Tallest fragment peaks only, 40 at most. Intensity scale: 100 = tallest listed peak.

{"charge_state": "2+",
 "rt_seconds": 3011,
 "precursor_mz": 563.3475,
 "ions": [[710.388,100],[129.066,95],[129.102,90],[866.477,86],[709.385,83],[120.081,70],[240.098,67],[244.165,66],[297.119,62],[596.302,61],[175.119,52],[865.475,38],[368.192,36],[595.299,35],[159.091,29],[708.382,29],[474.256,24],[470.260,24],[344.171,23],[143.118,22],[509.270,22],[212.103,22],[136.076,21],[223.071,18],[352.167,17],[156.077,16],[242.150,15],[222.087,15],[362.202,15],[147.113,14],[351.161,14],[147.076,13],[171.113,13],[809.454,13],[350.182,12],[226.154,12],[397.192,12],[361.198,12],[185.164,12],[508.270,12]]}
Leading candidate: GLAALLLPETK (weak)
Peaks accounted for:
129.102: y(1)-H2O
474.256: y(4)
143.118: a(2)
242.150: b(3)
147.113: y(1)
171.113: b(2)

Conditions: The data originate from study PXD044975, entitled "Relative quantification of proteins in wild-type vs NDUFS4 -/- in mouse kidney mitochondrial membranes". Organism(s): Mus musculus. The sample: material: kidney mitochondrial membranes; genotype: Ndufs4 knockout (-/-); health: Leigh syndrome model; time: age 4-5 weeks. Protein cleavage by trypsin. The instrument was Q Exactive HF, and the fragmentation method was HCD.